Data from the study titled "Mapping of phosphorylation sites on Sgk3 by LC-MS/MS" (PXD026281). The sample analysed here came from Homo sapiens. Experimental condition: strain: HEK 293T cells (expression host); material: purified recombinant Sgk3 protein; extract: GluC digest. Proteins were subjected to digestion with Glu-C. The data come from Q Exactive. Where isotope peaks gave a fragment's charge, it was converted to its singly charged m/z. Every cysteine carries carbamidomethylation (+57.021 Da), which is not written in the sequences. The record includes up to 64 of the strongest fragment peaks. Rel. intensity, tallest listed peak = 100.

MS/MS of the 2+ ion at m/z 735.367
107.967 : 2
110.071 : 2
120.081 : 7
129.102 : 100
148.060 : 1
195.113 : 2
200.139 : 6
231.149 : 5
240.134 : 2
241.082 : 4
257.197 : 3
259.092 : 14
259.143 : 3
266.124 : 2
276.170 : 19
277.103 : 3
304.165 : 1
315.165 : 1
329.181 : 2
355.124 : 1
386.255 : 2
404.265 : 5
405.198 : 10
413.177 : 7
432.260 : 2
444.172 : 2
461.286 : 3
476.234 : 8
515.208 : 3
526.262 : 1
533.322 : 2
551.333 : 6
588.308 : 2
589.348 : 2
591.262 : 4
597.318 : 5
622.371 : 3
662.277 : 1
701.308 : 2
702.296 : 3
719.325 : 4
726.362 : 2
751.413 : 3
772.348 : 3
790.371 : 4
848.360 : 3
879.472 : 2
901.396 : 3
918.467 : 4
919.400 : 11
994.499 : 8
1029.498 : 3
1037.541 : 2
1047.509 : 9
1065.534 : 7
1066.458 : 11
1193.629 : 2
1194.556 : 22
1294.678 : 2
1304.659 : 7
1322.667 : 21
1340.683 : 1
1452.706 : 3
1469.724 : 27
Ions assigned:
y1: 148.060
y2: 277.103
y3: 405.198
y4: 476.234
y5: 591.262
y6: 719.325
y7: 848.360
y8: 919.400
y9: 1066.458
y10: 1194.556
b2: 276.170
b3: 404.265
b4: 551.333
b5: 622.371
b6: 751.413
b7: 879.472
b8: 994.499
b9: 1065.534
b10: 1193.629
b10²⁺: 597.318
b11: 1322.667
y2-H2O: 259.092
y6-H2O: 701.308
y6-NH3: 702.296
y8-H2O: 901.396
b2-NH3: 259.143
b3-H2O: 386.255
b4-H2O: 533.322
b10-H2O²⁺: 588.308
b11-H2O: 1304.659
a9: 1037.541
a11: 1294.678
p-H2O²⁺: 726.362
p: 1469.724
internal AK: 200.139
internal KK: 257.197
internal DAK: 315.165
internal AKE: 329.181
internal AEQD: 444.172
F immonium: 120.081
Top candidate: FKKFAEQDAKEE - 99%
Mods: none | Molecular formula: C66H100N16O22 | Share of listed intensity explained: 59% | Source protein: Peptidyl-prolyl cis-trans isomerase FKBP5 (FKBP5, Q13451) | Species: Homo sapiens | Cleavage: one end was not made by the enzyme | Stretches of unproven order: F1-K2